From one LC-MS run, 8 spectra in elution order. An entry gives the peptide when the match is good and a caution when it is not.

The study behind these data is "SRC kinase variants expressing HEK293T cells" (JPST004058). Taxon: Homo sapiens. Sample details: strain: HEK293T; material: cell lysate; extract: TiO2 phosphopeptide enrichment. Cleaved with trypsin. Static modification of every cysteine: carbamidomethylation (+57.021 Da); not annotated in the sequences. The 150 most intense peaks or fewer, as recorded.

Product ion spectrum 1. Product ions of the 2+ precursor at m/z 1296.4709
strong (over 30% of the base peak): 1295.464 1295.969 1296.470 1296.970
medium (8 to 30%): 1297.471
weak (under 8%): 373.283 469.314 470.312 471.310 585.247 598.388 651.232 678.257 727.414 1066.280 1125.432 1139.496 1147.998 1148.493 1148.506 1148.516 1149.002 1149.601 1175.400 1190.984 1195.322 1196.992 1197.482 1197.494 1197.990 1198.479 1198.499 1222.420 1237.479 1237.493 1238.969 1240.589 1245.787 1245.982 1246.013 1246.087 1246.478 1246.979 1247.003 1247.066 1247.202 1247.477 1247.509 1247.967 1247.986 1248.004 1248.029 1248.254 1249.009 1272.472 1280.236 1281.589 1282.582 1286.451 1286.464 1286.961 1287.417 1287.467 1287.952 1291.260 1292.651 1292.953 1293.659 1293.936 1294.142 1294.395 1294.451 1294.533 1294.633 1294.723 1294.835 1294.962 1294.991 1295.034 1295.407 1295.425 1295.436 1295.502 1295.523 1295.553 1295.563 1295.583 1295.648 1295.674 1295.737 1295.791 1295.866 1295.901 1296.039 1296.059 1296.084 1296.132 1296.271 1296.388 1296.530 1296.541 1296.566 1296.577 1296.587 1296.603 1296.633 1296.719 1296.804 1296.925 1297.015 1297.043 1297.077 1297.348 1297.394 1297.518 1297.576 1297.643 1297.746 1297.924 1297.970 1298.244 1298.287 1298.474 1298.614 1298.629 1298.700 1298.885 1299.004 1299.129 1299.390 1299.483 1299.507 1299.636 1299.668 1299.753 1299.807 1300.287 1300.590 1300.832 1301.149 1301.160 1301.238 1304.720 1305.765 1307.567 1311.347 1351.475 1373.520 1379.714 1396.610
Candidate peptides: not identified
Observed mass: 2590.927 Da

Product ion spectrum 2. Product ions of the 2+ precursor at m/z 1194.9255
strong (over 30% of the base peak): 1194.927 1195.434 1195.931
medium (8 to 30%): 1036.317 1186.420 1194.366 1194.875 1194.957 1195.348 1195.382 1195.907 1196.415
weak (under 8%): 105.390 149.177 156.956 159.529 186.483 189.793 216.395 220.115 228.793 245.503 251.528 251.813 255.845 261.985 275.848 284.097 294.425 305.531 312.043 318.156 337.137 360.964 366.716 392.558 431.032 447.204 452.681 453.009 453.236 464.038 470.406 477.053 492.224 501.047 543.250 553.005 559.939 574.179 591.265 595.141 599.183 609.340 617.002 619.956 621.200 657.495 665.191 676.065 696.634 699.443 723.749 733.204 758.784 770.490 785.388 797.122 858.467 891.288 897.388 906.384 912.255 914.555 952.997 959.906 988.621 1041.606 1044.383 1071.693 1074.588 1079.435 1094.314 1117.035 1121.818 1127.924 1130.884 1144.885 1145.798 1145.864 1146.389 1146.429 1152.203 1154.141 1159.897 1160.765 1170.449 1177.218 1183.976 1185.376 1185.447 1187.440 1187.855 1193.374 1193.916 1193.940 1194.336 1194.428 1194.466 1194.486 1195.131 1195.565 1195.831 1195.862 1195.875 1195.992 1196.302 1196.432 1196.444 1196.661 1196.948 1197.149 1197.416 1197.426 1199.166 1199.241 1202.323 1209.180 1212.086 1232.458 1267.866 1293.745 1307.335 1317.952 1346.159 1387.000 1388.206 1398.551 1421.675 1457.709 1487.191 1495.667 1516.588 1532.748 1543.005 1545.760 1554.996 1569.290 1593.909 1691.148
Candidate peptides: unknown
Observed mass: 2387.836 Da

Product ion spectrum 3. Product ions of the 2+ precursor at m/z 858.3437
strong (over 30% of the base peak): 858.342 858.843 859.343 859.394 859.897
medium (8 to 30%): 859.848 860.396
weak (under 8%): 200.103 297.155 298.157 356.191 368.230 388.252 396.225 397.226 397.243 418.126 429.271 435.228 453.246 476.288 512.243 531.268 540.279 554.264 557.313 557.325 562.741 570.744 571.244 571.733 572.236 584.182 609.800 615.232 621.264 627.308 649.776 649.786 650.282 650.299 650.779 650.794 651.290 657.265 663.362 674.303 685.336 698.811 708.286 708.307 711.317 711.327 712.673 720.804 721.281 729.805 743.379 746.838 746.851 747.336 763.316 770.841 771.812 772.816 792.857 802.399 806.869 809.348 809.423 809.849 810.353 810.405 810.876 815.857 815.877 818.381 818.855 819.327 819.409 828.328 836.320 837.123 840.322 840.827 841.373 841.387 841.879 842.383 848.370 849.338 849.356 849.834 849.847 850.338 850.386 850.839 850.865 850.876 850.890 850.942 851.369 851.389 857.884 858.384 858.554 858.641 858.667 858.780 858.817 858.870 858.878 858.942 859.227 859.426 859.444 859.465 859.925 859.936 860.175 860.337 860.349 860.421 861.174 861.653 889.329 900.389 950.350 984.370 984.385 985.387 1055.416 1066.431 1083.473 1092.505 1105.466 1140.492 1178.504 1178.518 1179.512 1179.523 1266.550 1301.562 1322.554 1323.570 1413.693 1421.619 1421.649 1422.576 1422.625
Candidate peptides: no peptide assigned
Observed mass: 1714.673 Da

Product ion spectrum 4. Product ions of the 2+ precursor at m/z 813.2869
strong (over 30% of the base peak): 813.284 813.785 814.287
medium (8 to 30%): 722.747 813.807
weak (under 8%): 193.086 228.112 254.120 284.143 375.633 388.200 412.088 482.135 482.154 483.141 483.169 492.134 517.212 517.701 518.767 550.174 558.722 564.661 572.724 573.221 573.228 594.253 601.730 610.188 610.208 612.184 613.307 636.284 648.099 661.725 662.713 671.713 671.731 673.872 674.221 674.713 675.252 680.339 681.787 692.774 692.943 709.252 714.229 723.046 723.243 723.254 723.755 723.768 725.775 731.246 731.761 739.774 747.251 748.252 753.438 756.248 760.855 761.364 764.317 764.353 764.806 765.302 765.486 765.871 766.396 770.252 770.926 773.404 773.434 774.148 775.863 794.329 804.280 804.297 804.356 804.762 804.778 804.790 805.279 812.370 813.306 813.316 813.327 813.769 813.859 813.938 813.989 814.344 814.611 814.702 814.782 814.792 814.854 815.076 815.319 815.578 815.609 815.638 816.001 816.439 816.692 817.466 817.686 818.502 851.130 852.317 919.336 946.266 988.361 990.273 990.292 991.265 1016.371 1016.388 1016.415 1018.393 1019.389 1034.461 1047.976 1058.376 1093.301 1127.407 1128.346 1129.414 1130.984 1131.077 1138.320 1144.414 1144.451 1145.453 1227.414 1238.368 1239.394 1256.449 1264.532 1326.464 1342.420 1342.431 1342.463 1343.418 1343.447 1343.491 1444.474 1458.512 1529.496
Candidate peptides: none found
Observed mass: 1624.559 Da

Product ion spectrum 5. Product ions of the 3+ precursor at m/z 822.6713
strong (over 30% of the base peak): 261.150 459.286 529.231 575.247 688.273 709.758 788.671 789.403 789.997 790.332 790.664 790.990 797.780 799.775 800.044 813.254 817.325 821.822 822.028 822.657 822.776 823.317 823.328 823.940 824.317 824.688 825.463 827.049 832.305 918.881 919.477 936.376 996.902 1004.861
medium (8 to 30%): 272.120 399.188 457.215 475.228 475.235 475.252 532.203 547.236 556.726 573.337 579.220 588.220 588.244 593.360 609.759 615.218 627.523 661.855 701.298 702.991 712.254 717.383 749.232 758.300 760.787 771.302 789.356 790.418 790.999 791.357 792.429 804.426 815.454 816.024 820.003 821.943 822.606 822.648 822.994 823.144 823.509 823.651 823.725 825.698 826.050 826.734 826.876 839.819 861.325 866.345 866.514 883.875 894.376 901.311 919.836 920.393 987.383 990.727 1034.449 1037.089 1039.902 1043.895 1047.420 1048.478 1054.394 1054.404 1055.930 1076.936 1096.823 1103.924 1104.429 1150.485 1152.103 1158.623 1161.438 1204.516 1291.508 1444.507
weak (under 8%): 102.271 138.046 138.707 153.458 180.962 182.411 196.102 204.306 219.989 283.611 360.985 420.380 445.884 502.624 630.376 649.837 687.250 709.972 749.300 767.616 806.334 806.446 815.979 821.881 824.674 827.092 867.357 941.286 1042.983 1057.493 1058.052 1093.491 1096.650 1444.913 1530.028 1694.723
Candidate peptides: unidentified
Observed mass: 2464.992 Da

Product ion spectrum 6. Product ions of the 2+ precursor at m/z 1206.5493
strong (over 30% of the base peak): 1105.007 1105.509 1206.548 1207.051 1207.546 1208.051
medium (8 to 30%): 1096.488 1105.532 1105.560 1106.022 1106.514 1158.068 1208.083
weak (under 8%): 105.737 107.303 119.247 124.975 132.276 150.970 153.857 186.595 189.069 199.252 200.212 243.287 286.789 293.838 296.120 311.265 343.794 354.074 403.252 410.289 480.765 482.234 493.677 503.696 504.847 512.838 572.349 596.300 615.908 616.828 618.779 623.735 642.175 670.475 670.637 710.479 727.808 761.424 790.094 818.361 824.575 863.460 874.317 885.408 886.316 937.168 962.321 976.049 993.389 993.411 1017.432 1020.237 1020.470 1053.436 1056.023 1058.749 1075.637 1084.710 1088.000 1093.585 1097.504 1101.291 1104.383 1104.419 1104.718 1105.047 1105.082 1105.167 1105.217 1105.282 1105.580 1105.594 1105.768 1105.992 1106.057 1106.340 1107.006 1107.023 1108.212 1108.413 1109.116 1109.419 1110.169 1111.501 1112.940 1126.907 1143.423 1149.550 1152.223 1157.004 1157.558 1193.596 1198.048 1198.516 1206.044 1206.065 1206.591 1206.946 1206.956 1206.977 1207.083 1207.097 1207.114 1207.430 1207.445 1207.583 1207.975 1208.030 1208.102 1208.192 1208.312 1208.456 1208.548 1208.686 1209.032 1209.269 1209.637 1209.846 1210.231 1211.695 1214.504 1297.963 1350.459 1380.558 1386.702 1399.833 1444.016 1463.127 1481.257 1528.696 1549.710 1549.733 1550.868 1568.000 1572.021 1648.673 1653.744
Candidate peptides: unidentified
Observed mass: 2411.084 Da

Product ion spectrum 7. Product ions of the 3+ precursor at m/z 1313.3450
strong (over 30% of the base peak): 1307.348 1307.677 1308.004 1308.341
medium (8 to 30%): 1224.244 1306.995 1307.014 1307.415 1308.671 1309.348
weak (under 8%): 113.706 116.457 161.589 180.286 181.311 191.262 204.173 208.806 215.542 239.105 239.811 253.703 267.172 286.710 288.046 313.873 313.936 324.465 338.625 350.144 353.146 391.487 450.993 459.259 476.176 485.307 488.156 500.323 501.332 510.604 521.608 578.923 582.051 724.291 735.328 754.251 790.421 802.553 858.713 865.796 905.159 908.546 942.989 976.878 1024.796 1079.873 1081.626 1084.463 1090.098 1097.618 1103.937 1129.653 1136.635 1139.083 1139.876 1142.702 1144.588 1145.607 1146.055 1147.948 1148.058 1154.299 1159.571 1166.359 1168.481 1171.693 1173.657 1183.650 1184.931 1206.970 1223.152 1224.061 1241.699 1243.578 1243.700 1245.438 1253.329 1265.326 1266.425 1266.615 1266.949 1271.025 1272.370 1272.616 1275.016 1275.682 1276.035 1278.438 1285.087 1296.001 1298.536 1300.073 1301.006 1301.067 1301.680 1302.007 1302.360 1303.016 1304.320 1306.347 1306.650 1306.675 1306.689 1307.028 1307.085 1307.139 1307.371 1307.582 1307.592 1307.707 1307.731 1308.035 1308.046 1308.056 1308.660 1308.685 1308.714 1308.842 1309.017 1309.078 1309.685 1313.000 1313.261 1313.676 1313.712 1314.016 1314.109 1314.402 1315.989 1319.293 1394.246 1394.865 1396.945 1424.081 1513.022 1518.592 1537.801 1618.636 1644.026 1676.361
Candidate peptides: no confident match
Observed mass: 3937.013 Da

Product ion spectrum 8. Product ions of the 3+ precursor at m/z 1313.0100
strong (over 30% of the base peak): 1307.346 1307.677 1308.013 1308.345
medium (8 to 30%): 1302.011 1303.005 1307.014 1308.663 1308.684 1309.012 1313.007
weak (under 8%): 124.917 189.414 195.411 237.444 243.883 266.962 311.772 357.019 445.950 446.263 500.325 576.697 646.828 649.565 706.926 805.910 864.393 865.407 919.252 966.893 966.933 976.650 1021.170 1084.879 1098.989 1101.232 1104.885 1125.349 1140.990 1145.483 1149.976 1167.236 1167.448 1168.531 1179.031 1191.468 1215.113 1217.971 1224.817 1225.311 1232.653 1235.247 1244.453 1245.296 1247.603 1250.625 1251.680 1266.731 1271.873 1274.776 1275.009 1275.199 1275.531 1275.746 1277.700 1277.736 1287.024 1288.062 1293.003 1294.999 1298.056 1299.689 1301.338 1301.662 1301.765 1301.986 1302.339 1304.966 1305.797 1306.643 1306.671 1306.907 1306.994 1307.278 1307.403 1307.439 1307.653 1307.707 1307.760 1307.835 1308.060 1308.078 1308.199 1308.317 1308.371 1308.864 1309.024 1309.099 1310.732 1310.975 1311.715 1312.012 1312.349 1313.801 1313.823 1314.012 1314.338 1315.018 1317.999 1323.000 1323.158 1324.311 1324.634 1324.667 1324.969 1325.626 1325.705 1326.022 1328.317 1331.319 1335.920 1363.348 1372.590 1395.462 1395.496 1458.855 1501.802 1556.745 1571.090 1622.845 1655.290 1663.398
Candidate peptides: no confident match
Observed mass: 3936.008 Da